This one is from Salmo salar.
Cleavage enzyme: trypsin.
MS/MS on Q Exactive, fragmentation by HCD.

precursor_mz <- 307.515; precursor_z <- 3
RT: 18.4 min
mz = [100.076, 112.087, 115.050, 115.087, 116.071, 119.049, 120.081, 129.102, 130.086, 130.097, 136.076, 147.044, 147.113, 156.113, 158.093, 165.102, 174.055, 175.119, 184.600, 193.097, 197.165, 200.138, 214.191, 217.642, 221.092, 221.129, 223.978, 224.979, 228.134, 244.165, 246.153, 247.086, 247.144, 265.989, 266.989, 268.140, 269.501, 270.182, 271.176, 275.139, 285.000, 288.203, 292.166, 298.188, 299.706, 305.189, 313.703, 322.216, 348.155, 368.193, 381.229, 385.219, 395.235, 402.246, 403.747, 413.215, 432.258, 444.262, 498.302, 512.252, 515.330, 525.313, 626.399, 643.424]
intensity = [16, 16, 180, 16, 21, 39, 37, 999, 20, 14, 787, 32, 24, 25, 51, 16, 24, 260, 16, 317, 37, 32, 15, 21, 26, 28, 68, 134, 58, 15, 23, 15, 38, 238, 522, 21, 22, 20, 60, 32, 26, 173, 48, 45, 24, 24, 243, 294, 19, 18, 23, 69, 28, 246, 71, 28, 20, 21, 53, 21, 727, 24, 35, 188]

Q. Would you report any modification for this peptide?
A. Nope.

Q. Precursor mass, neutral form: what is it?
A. First m/z − 1.00728, then × 3: 919.523 Da.

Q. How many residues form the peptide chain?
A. A total of 8 residues.

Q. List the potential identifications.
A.
1. GGYKLNIR [confident]

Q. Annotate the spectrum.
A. 112.087 is Imm-R-17, 115.050 is b2, 136.076 is Imm-Y, 158.093 is y1-17, 175.119 is y1, 193.097 is int. GY-28, 200.138 is int. LN-28, 221.092 is int. GY, 228.134 is int. LN, 269.501 is y6^3, 271.176 is y2-17, 288.203 is y2, 292.166 is int. YK, 313.703 is y5-17^2, 322.216 is y5^2, 385.219 is y3-17, 395.235 is y6-17^2, 402.246 is y3, 403.747 is y6^2, 432.258 is y7^2, 498.302 is y4-17, 515.330 is y4, 626.399 is y5-17, 643.424 is y5